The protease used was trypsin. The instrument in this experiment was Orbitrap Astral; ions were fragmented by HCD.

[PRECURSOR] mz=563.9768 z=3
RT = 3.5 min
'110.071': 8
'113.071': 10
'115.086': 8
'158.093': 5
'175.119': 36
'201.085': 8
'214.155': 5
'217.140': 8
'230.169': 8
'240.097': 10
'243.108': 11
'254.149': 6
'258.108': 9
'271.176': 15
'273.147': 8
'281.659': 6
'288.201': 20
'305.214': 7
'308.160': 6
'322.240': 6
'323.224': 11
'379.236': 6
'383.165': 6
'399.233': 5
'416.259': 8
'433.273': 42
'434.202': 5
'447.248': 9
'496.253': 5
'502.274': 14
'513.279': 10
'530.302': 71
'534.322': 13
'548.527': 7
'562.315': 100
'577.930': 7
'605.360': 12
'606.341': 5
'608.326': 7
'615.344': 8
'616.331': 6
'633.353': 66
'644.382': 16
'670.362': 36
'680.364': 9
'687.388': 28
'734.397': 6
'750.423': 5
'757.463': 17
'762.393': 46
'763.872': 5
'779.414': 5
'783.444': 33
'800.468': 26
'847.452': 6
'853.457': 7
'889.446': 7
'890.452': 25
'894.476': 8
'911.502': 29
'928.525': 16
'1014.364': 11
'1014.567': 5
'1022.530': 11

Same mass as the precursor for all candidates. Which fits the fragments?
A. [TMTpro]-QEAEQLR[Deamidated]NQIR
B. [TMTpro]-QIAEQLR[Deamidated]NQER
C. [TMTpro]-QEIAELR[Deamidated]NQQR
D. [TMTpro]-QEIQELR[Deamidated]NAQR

A
How many b and y ions match? 12 for A, 2 for B, 4 for C and 3 for D.

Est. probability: 0.90
What each peak is: 158.093 y1-NH3 | 175.119 y1 | 201.085 EA internal | 240.097 EQ-H2O internal | 243.108 NQ internal | 258.108 EQ internal | 271.176 y2-NH3 | 288.201 y2 | 305.214 whole tag | 399.233 y3-NH3 | 416.259 y3 | 433.273 b1 | 513.279 y4-NH3 | 530.302 y4 | 534.322 a2 | 562.315 b2 | 605.360 a3 | 615.344 b3-H2O | 616.331 b3-NH3 | 633.353 b3 | 670.362 y5-NH3 | 687.388 y5 | 734.397 a4 | 762.393 b4 | 783.444 y6-NH3 | 800.468 y6 | 890.452 b5 | 911.502 y7-NH3 | 928.525 y7